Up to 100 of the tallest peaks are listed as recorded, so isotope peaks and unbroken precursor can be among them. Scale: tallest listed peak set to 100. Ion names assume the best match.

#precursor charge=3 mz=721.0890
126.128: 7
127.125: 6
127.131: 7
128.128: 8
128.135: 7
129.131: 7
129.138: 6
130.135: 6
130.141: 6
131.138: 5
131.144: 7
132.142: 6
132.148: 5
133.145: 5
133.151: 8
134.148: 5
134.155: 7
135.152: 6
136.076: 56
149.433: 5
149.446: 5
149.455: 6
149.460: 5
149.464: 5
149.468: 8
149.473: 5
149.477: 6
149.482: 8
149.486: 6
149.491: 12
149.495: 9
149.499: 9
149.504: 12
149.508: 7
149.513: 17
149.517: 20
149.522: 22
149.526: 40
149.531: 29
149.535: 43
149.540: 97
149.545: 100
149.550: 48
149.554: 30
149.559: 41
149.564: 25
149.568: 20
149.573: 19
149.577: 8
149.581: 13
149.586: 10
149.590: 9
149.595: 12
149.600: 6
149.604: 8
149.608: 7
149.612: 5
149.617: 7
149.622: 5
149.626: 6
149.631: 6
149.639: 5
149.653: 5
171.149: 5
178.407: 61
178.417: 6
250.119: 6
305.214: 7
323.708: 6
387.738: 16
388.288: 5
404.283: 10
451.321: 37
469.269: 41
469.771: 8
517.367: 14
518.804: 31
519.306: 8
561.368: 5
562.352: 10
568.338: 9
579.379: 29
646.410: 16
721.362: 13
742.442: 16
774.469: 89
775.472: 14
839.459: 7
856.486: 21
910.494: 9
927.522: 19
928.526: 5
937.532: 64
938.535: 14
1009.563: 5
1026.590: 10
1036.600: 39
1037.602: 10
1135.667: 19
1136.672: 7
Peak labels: 451.321 y1, 579.379 y2, 742.442 y3, 856.486 y4, 927.522 y5, 1026.590 y6, 404.283 b1, 517.367 b2, 646.410 b3, 774.469 b4, 937.532 b5, 1036.600 b6, 1135.667 b7, 561.368 y2-18, 562.352 y2-17, 839.459 y4-17, 910.494 y5-17, 1009.563 y6-17, 136.076 Y immonium, 305.214 whole tag, 126.128 reporter ion, 127.125 reporter ion, 127.131 reporter ion, 128.128 reporter ion, 128.135 reporter ion, 129.131 reporter ion, 129.138 reporter ion, 130.135 reporter ion, 130.141 reporter ion, 131.138 reporter ion, 131.144 reporter ion, 132.142 reporter ion, 132.148 reporter ion, 133.145 reporter ion, 133.151 reporter ion, 134.148 reporter ion, 134.155 reporter ion, 135.152 reporter ion, 775.472 b4 isotope, 928.526 y5 isotope, 938.535 b5 isotope, 1037.602 b6 isotope, 1136.672 b7 isotope
Peptide: (tmtpro)-VLEQYVVVANYQK(tmtpro)
Reliability: 99%
Competing matches: none
Molecular formula: C88[13C]14H163N19[15N]4O27; Precursor mass error: +0.5 ppm; Cleavages seen: 12 of 12; Source protein: SH3 and PX domain-containing protein 2B (SH3PXD2B, A1X283); Species: Homo sapiens; Observed mass: 2160.245 Da; Specificity: one end was not made by the enzyme

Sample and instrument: Sample organism: Homo sapiens. Sample conditions: strain: HCT116; material: cell lysate; extract: soluble fraction after 48-58 °C heat gradient; multiplexed treatments: water control, O-acetyl-ADP-ribose, ADP-ribose, nicotinamide, NAD, AMP (1 mM each). Peptides were produced with trypsin as the protease. Fragment spectra were generated by HCD and measured on Orbitrap Fusion Lumos.